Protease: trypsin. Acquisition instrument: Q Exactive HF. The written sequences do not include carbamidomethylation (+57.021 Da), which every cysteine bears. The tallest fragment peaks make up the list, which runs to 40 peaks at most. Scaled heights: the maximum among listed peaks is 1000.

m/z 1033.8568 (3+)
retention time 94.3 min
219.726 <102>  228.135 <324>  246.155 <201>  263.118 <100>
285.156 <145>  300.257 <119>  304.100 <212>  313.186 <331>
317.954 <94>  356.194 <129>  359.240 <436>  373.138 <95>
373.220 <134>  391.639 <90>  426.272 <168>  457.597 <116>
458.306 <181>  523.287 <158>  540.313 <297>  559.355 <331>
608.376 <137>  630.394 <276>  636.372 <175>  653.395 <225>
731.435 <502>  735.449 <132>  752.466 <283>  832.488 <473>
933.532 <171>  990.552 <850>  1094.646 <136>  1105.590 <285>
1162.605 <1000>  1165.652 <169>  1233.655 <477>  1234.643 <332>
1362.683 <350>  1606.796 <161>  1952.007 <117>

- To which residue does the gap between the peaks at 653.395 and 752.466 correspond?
  Observed difference: 99.071. Matching residue: valine (V). Residue mass: 99.068.

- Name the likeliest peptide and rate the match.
  NIGAK(prop)LVQDVANNTNEEAGDGTTTATVLAR
Match confidence: 90%

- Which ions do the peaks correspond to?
  1162.61  y12
990.55  y10
731.44  y7
1233.66  y13
832.49  y8
359.24  y3
1362.68  y14
559.36  y5
313.19  internal-GAK(prop)
228.14  b2
540.31  b5
1105.59  y11
752.47  b7
630.39  y6
653.40  b6
246.16  y2
458.31  y4
636.37  b6-NH3
933.53  y9
1165.65  b11
426.27  internal-IGAK(prop)
523.29  b5-NH3
285.16  b3
735.45  b7-NH3
356.19  b4
373.14  internal-NEE

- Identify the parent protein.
  60 kDa heat shock protein, mitochondrial (Hspd1, P63038), residues 92 to 121.

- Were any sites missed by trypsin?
  No missed sites.